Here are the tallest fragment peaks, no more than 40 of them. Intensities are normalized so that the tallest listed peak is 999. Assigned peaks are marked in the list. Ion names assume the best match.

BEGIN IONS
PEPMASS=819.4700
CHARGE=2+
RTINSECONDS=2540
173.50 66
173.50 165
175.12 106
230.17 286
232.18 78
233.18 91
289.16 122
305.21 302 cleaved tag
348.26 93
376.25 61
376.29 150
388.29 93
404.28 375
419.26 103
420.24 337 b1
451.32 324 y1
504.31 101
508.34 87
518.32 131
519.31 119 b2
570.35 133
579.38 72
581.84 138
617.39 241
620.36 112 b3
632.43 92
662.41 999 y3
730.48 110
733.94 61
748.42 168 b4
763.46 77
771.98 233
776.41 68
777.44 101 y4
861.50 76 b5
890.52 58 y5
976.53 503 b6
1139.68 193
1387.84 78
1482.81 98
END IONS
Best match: [TMTpro]-DVTQLDPNK[TMTpro]
Probability: 99%
Modifications: a TMTpro tag on the N-terminus and a TMTpro tag on K9; Calculated mass: 1636.9281 Da; Error: -1.6 ppm; Bond coverage: 7 of 8; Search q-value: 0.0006; Protein match: FAS-associated factor 1 (Faf1, Q924K2); Residues: 622-630; Observed mass: 1636.925 Da; Residues whose order the peaks leave open: P7-N8

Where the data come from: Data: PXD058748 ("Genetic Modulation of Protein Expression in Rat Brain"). Species: Rattus norvegicus. Conditions of this sample: material: whole brain. Enzymatic digestion was performed using trypsin. Fragmentation by HCD; spectra measured on Orbitrap Fusion.